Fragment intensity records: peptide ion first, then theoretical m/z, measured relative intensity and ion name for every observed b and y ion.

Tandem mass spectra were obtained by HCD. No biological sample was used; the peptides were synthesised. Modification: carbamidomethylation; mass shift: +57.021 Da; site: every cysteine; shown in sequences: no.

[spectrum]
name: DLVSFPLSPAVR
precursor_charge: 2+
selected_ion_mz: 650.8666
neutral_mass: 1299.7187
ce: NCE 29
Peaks
> MZ: 175.1190 RelativeIntensity: 0.02 assignment: y1
> MZ: 229.1183 RelativeIntensity: 0.36 assignment: b2
> MZ: 328.1867 RelativeIntensity: 0.12 assignment: b3
> MZ: 370.2267 RelativeIntensity: 0.11 assignment: y7^2
> MZ: 415.2187 RelativeIntensity: 0.06 assignment: b4
> MZ: 442.2773 RelativeIntensity: 0.05 assignment: y4
> MZ: 443.7609 RelativeIntensity: 0.07 assignment: y8^2
> MZ: 529.3093 RelativeIntensity: 0.05 assignment: y5
> MZ: 562.2871 RelativeIntensity: 0.01 assignment: b5
> MZ: 642.3933 RelativeIntensity: 0.04 assignment: y6
> MZ: 739.4461 RelativeIntensity: 1.00 assignment: y7
> MZ: 886.5145 RelativeIntensity: 0.16 assignment: y8
> MZ: 973.5466 RelativeIntensity: 0.44 assignment: y9
> MZ: 1072.6150 RelativeIntensity: 0.05 assignment: y10

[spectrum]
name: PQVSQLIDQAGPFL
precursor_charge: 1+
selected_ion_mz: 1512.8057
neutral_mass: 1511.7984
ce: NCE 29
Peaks
> MZ: 226.1186 RelativeIntensity: 0.24 assignment: b2
> MZ: 325.1870 RelativeIntensity: 0.53 assignment: b3
> MZ: 376.2231 RelativeIntensity: 0.12 assignment: y3
> MZ: 412.2191 RelativeIntensity: 0.16 assignment: b4
> MZ: 433.2445 RelativeIntensity: 0.11 assignment: y4
> MZ: 504.2816 RelativeIntensity: 0.07 assignment: y5
> MZ: 540.2776 RelativeIntensity: 0.39 assignment: b5
> MZ: 632.3402 RelativeIntensity: 0.09 assignment: y6
> MZ: 653.3617 RelativeIntensity: 1.00 assignment: b6
> MZ: 747.3672 RelativeIntensity: 0.08 assignment: y7
> MZ: 766.4457 RelativeIntensity: 0.83 assignment: b7
> MZ: 860.4512 RelativeIntensity: 0.09 assignment: y8
> MZ: 881.4727 RelativeIntensity: 0.90 assignment: b8
> MZ: 973.5353 RelativeIntensity: 0.10 assignment: y9
> MZ: 1009.5313 RelativeIntensity: 0.54 assignment: b9
> MZ: 1080.5684 RelativeIntensity: 0.86 assignment: b10
> MZ: 1101.5939 RelativeIntensity: 0.06 assignment: y10
> MZ: 1137.5898 RelativeIntensity: 0.41 assignment: b11
> MZ: 1188.6259 RelativeIntensity: 0.07 assignment: y11
> MZ: 1234.6426 RelativeIntensity: 0.03 assignment: b12
> MZ: 1287.6943 RelativeIntensity: 0.02 assignment: y12
> MZ: 1381.7111 RelativeIntensity: 0.22 assignment: b13

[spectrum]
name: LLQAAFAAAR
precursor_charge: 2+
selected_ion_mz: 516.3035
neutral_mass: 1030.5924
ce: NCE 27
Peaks
> MZ: 175.1190 RelativeIntensity: 0.05 assignment: y1
> MZ: 227.1754 RelativeIntensity: 0.38 assignment: b2
> MZ: 246.1561 RelativeIntensity: 0.07 assignment: y2
> MZ: 268.1530 RelativeIntensity: 0.05 assignment: y5^2
> MZ: 303.6715 RelativeIntensity: 0.03 assignment: y6^2
> MZ: 317.1932 RelativeIntensity: 0.14 assignment: y3
> MZ: 355.2340 RelativeIntensity: 0.26 assignment: b3
> MZ: 388.2303 RelativeIntensity: 0.29 assignment: y4
> MZ: 403.2194 RelativeIntensity: 0.30 assignment: y8^2
> MZ: 426.2711 RelativeIntensity: 0.09 assignment: b4
> MZ: 459.7614 RelativeIntensity: 0.11 assignment: y9^2
> MZ: 497.3082 RelativeIntensity: 0.06 assignment: b5
> MZ: 535.2987 RelativeIntensity: 0.47 assignment: y5
> MZ: 606.3358 RelativeIntensity: 0.56 assignment: y6
> MZ: 644.3766 RelativeIntensity: 0.02 assignment: b6
> MZ: 677.3729 RelativeIntensity: 0.95 assignment: y7
> MZ: 715.4138 RelativeIntensity: 0.01 assignment: b7
> MZ: 805.4315 RelativeIntensity: 1.00 assignment: y8
> MZ: 918.5156 RelativeIntensity: 0.05 assignment: y9

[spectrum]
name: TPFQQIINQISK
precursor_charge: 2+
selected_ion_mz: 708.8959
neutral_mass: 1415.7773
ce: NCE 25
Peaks
> MZ: 147.1128 RelativeIntensity: 0.20 assignment: y1
> MZ: 199.1077 RelativeIntensity: 0.30 assignment: b2
> MZ: 234.1448 RelativeIntensity: 0.74 assignment: y2
> MZ: 346.1761 RelativeIntensity: 0.30 assignment: b3
> MZ: 347.2289 RelativeIntensity: 0.24 assignment: y3
> MZ: 472.2822 RelativeIntensity: 0.02 assignment: y8^2
> MZ: 474.2347 RelativeIntensity: 0.40 assignment: b4
> MZ: 475.2875 RelativeIntensity: 0.17 assignment: y4
> MZ: 536.3115 RelativeIntensity: 0.06 assignment: y9^2
> MZ: 589.3304 RelativeIntensity: 0.61 assignment: y5
> MZ: 602.2933 RelativeIntensity: 0.35 assignment: b5
> MZ: 609.8457 RelativeIntensity: 0.60 assignment: y10^2
> MZ: 658.3721 RelativeIntensity: 1.00 assignment: y11^2
> MZ: 702.4145 RelativeIntensity: 0.89 assignment: y6
> MZ: 715.3774 RelativeIntensity: 0.44 assignment: b6
> MZ: 815.4985 RelativeIntensity: 0.60 assignment: y7
> MZ: 828.4614 RelativeIntensity: 0.30 assignment: b7
> MZ: 942.5043 RelativeIntensity: 0.08 assignment: b8
> MZ: 943.5571 RelativeIntensity: 0.73 assignment: y8
> MZ: 1070.5629 RelativeIntensity: 0.19 assignment: b9
> MZ: 1071.6157 RelativeIntensity: 0.38 assignment: y9
> MZ: 1183.6470 RelativeIntensity: 0.24 assignment: b10
> MZ: 1218.6841 RelativeIntensity: 0.37 assignment: y10
> MZ: 1270.6790 RelativeIntensity: 0.07 assignment: b11
> MZ: 1315.7368 RelativeIntensity: 0.02 assignment: y11

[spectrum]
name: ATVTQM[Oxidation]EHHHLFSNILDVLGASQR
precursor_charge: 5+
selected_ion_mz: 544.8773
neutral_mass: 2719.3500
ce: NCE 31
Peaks
> MZ: 173.0921 RelativeIntensity: 0.06 assignment: b2
> MZ: 175.1190 RelativeIntensity: 0.07 assignment: y1
> MZ: 231.1270 RelativeIntensity: 0.01 assignment: y4^2
> MZ: 259.6377 RelativeIntensity: 0.01 assignment: y5^2
> MZ: 272.1605 RelativeIntensity: 0.01 assignment: b3
> MZ: 303.1775 RelativeIntensity: 0.02 assignment: y2
> MZ: 316.1797 RelativeIntensity: 0.05 assignment: y6^2
> MZ: 390.2096 RelativeIntensity: 0.15 assignment: y3
> MZ: 461.2467 RelativeIntensity: 0.12 assignment: y4
> MZ: 518.2681 RelativeIntensity: 1.00 assignment: y5
> MZ: 550.5878 RelativeIntensity: 0.02 assignment: b14^3
> MZ: 588.2825 RelativeIntensity: 0.01 assignment: b15^3
> MZ: 594.7643 RelativeIntensity: 0.02 assignment: b10^2
> MZ: 631.3522 RelativeIntensity: 0.21 assignment: y6
> MZ: 651.3064 RelativeIntensity: 0.03 assignment: b11^2
> MZ: 664.3195 RelativeIntensity: 0.01 assignment: b17^3
> MZ: 710.3832 RelativeIntensity: 0.01 assignment: y13^2
> MZ: 724.8406 RelativeIntensity: 0.04 assignment: b12^2
> MZ: 730.4206 RelativeIntensity: 0.02 assignment: y7
> MZ: 768.3566 RelativeIntensity: 0.03 assignment: b13^2
> MZ: 825.3781 RelativeIntensity: 0.43 assignment: b14^2
> MZ: 845.4476 RelativeIntensity: 0.06 assignment: y8
> MZ: 881.9201 RelativeIntensity: 0.22 assignment: b15^2
> MZ: 938.4622 RelativeIntensity: 0.01 assignment: b16^2
> MZ: 995.9756 RelativeIntensity: 0.15 assignment: b17^2
> MZ: 1045.5099 RelativeIntensity: 0.01 assignment: b18^2
> MZ: 1051.4625 RelativeIntensity: 0.01 assignment: b9
> MZ: 1188.5215 RelativeIntensity: 0.01 assignment: b10
> MZ: 1301.6056 RelativeIntensity: 0.01 assignment: b11

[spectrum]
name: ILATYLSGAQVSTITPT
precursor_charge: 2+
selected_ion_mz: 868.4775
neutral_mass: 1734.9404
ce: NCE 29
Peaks
> MZ: 120.0655 RelativeIntensity: 0.03 assignment: y1
> MZ: 217.1183 RelativeIntensity: 1.00 assignment: y2
> MZ: 227.1754 RelativeIntensity: 0.07 assignment: b2
> MZ: 298.2125 RelativeIntensity: 0.03 assignment: b3
> MZ: 318.1660 RelativeIntensity: 0.30 assignment: y3
> MZ: 399.2602 RelativeIntensity: 0.03 assignment: b4
> MZ: 562.3235 RelativeIntensity: 0.07 assignment: b5
> MZ: 675.4076 RelativeIntensity: 0.05 assignment: b6
> MZ: 819.4611 RelativeIntensity: 0.03 assignment: b8
> MZ: 846.4567 RelativeIntensity: 0.04 assignment: y8
> MZ: 890.4982 RelativeIntensity: 0.04 assignment: b9
> MZ: 1018.5568 RelativeIntensity: 0.07 assignment: b10
> MZ: 1117.6252 RelativeIntensity: 0.08 assignment: b11
> MZ: 1337.6947 RelativeIntensity: 0.08 assignment: y13

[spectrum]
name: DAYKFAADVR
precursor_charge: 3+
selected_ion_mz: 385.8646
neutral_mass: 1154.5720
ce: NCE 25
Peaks
> MZ: 175.1190 RelativeIntensity: 0.12 assignment: y1
> MZ: 187.0713 RelativeIntensity: 0.21 assignment: b2
> MZ: 195.1108 RelativeIntensity: 0.02 assignment: y3^2
> MZ: 230.6293 RelativeIntensity: 0.06 assignment: y4^2
> MZ: 274.1874 RelativeIntensity: 1.00 assignment: y2
> MZ: 339.6821 RelativeIntensity: 0.01 assignment: y6^2
> MZ: 348.6712 RelativeIntensity: 0.01 assignment: b6^2
> MZ: 350.1347 RelativeIntensity: 0.03 assignment: b3
> MZ: 389.2143 RelativeIntensity: 0.44 assignment: y3
> MZ: 403.7296 RelativeIntensity: 0.21 assignment: y7^2
> MZ: 460.2514 RelativeIntensity: 0.30 assignment: y4
> MZ: 478.2296 RelativeIntensity: 0.03 assignment: b4
> MZ: 485.2613 RelativeIntensity: 0.21 assignment: y8^2
> MZ: 520.7798 RelativeIntensity: 0.03 assignment: y9^2
> MZ: 531.2885 RelativeIntensity: 0.29 assignment: y5
> MZ: 625.2980 RelativeIntensity: 0.11 assignment: b5
> MZ: 678.3569 RelativeIntensity: 0.75 assignment: y6
> MZ: 696.3351 RelativeIntensity: 0.17 assignment: b6
> MZ: 767.3723 RelativeIntensity: 0.02 assignment: b7
> MZ: 806.4519 RelativeIntensity: 0.03 assignment: y7

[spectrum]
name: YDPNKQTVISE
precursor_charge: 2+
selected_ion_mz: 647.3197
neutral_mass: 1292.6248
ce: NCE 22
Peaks
> MZ: 148.0604 RelativeIntensity: 0.07 assignment: y1
> MZ: 235.0925 RelativeIntensity: 0.58 assignment: y2
> MZ: 279.0975 RelativeIntensity: 0.14 assignment: b2
> MZ: 348.1765 RelativeIntensity: 0.16 assignment: y3
> MZ: 376.1503 RelativeIntensity: 0.01 assignment: b3
> MZ: 424.2009 RelativeIntensity: 0.02 assignment: b7^2
> MZ: 447.2449 RelativeIntensity: 0.02 assignment: y4
> MZ: 473.7351 RelativeIntensity: 0.09 assignment: b8^2
> MZ: 490.1932 RelativeIntensity: 0.01 assignment: b4
> MZ: 508.2746 RelativeIntensity: 1.00 assignment: y9^2
> MZ: 530.2771 RelativeIntensity: 0.09 assignment: b9^2
> MZ: 548.2926 RelativeIntensity: 0.01 assignment: y5
> MZ: 565.7880 RelativeIntensity: 0.03 assignment: y10^2
> MZ: 573.7931 RelativeIntensity: 0.08 assignment: b10^2
> MZ: 618.2882 RelativeIntensity: 0.01 assignment: b5
> MZ: 676.3512 RelativeIntensity: 0.01 assignment: y6
> MZ: 746.3468 RelativeIntensity: 0.01 assignment: b6
> MZ: 804.4462 RelativeIntensity: 0.01 assignment: y7
> MZ: 847.3945 RelativeIntensity: 0.03 assignment: b7
> MZ: 918.4891 RelativeIntensity: 0.01 assignment: y8
> MZ: 946.4629 RelativeIntensity: 0.18 assignment: b8
> MZ: 1015.5419 RelativeIntensity: 0.10 assignment: y9
> MZ: 1059.5470 RelativeIntensity: 0.19 assignment: b9
> MZ: 1130.5688 RelativeIntensity: 0.01 assignment: y10
> MZ: 1146.5790 RelativeIntensity: 0.01 assignment: b10

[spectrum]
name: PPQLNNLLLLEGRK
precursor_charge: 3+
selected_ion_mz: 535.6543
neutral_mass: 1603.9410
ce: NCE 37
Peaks
> MZ: 147.1128 RelativeIntensity: 0.23 assignment: y1
> MZ: 301.6847 RelativeIntensity: 0.08 assignment: y5^2
> MZ: 323.1714 RelativeIntensity: 0.13 assignment: b3
> MZ: 360.2354 RelativeIntensity: 0.32 assignment: y3
> MZ: 436.2554 RelativeIntensity: 0.16 assignment: b4
> MZ: 489.2780 RelativeIntensity: 0.47 assignment: y4
> MZ: 550.2984 RelativeIntensity: 0.23 assignment: b5
> MZ: 602.3621 RelativeIntensity: 0.82 assignment: y5
> MZ: 664.3413 RelativeIntensity: 1.00 assignment: b6
> MZ: 715.4461 RelativeIntensity: 0.93 assignment: y6
> MZ: 777.4254 RelativeIntensity: 0.47 assignment: b7
> MZ: 828.5302 RelativeIntensity: 0.36 assignment: y7
> MZ: 890.5094 RelativeIntensity: 0.18 assignment: b8
> MZ: 1003.5935 RelativeIntensity: 0.07 assignment: b9

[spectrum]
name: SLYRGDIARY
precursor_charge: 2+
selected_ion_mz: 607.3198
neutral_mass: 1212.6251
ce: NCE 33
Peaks
> MZ: 182.0812 RelativeIntensity: 0.29 assignment: y1
> MZ: 201.1234 RelativeIntensity: 0.19 assignment: b2
> MZ: 338.1823 RelativeIntensity: 0.08 assignment: y2
> MZ: 409.2194 RelativeIntensity: 0.05 assignment: y3
> MZ: 507.2618 RelativeIntensity: 0.08 assignment: y8^2
> MZ: 516.7829 RelativeIntensity: 0.40 assignment: b9^2
> MZ: 520.2878 RelativeIntensity: 0.11 assignment: b4
> MZ: 522.3035 RelativeIntensity: 0.77 assignment: y4
> MZ: 637.3304 RelativeIntensity: 0.06 assignment: y5
> MZ: 692.3362 RelativeIntensity: 1.00 assignment: b6
> MZ: 694.3519 RelativeIntensity: 0.49 assignment: y6
> MZ: 805.4203 RelativeIntensity: 0.28 assignment: b7
> MZ: 876.4574 RelativeIntensity: 0.36 assignment: b8

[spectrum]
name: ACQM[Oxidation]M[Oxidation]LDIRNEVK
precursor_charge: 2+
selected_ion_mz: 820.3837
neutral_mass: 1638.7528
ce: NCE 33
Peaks
> MZ: 147.1128 RelativeIntensity: 0.52 assignment: y1
> MZ: 232.0750 RelativeIntensity: 0.53 assignment: b2
> MZ: 246.1812 RelativeIntensity: 0.40 assignment: y2
> MZ: 360.1336 RelativeIntensity: 0.39 assignment: b3
> MZ: 645.3679 RelativeIntensity: 0.52 assignment: y5
> MZ: 758.4519 RelativeIntensity: 1.00 assignment: y6
> MZ: 873.4789 RelativeIntensity: 0.46 assignment: y7
> MZ: 986.5629 RelativeIntensity: 0.28 assignment: y8
> MZ: 1280.6337 RelativeIntensity: 0.26 assignment: y10

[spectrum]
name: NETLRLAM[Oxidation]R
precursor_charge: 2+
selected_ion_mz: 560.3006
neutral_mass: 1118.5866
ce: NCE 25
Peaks
> MZ: 175.1190 RelativeIntensity: 0.49 assignment: y1
> MZ: 244.0928 RelativeIntensity: 0.29 assignment: b2
> MZ: 322.1544 RelativeIntensity: 0.05 assignment: y2
> MZ: 345.1405 RelativeIntensity: 0.08 assignment: b3
> MZ: 388.2340 RelativeIntensity: 0.03 assignment: y6^2
> MZ: 393.1915 RelativeIntensity: 0.07 assignment: y3
> MZ: 438.7578 RelativeIntensity: 1.00 assignment: y7^2
> MZ: 473.2448 RelativeIntensity: 0.05 assignment: b8^2
> MZ: 503.2791 RelativeIntensity: 0.05 assignment: y8^2
> MZ: 506.2755 RelativeIntensity: 0.15 assignment: y4
> MZ: 614.3256 RelativeIntensity: 0.11 assignment: b5
> MZ: 727.4097 RelativeIntensity: 0.07 assignment: b6
> MZ: 798.4468 RelativeIntensity: 0.08 assignment: b7
> MZ: 945.4822 RelativeIntensity: 0.24 assignment: b8

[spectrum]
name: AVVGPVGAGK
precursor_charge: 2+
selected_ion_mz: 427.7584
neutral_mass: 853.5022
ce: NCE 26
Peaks
> MZ: 147.1128 RelativeIntensity: 0.03 assignment: y1
> MZ: 171.1128 RelativeIntensity: 0.45 assignment: b2
> MZ: 204.1343 RelativeIntensity: 0.02 assignment: y2
> MZ: 264.6606 RelativeIntensity: 0.18 assignment: y6^2
> MZ: 270.1812 RelativeIntensity: 0.06 assignment: b3
> MZ: 275.1714 RelativeIntensity: 0.02 assignment: y3
> MZ: 293.1714 RelativeIntensity: 0.02 assignment: y7^2
> MZ: 327.2027 RelativeIntensity: 0.03 assignment: b4
> MZ: 332.1928 RelativeIntensity: 0.09 assignment: y4
> MZ: 342.7056 RelativeIntensity: 0.13 assignment: y8^2
> MZ: 392.2398 RelativeIntensity: 0.01 assignment: y9^2
> MZ: 431.2613 RelativeIntensity: 0.02 assignment: y5
> MZ: 528.3140 RelativeIntensity: 0.24 assignment: y6
> MZ: 585.3355 RelativeIntensity: 0.69 assignment: y7
> MZ: 684.4039 RelativeIntensity: 1.00 assignment: y8
> MZ: 783.4723 RelativeIntensity: 0.01 assignment: y9

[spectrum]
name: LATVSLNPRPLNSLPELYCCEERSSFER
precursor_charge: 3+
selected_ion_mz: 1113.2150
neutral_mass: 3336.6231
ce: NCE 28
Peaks
> MZ: 175.1190 RelativeIntensity: 1.00 assignment: y1
> MZ: 185.1284 RelativeIntensity: 0.20 assignment: b2
> MZ: 286.1761 RelativeIntensity: 0.31 assignment: b3
> MZ: 391.2012 RelativeIntensity: 0.43 assignment: y6^2
> MZ: 455.7225 RelativeIntensity: 0.34 assignment: y7^2
> MZ: 600.2591 RelativeIntensity: 0.08 assignment: y9^2
> MZ: 625.2940 RelativeIntensity: 0.14 assignment: y5
> MZ: 682.3882 RelativeIntensity: 0.07 assignment: b13^2
> MZ: 699.4036 RelativeIntensity: 0.08 assignment: b7
> MZ: 818.3481 RelativeIntensity: 0.45 assignment: y12^2
> MZ: 931.3958 RelativeIntensity: 0.14 assignment: y14^2
> MZ: 952.5574 RelativeIntensity: 0.20 assignment: b9
> MZ: 1193.5437 RelativeIntensity: 0.23 assignment: y19^2
> MZ: 1476.8533 RelativeIntensity: 0.15 assignment: b14
> MZ: 1582.2629 RelativeIntensity: 0.16 assignment: b27^2